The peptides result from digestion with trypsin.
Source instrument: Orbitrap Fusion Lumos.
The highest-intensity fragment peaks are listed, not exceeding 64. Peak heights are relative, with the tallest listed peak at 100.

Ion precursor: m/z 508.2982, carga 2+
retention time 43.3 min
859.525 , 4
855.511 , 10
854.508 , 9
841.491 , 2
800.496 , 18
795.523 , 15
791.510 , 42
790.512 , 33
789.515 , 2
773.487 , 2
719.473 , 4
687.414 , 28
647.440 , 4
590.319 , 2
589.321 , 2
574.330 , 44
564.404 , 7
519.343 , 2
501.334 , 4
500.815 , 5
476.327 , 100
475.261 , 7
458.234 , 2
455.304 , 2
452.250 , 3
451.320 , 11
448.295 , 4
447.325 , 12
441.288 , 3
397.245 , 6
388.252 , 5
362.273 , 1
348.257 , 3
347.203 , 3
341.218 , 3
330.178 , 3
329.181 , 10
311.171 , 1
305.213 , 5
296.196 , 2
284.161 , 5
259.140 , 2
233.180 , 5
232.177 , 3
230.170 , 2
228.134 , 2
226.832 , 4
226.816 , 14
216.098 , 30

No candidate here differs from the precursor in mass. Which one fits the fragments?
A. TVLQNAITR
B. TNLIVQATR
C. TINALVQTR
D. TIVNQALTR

TNLIVQATR, option B. The matched b and y ions number 2 for A, 7 for B, 3 for C and 1 for D.

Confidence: firm
Fragment matches:
b2+ 216.098
y2-NH3+ 259.140
b3-H2O+ 311.171
b3+ 329.181
y3-NH3+ 330.178
internal NLI 341.218
y3+ 347.203
y4-NH3+ 458.234
y4+ 475.261
y5+ 574.330
y6+ 687.414
y7+ 800.496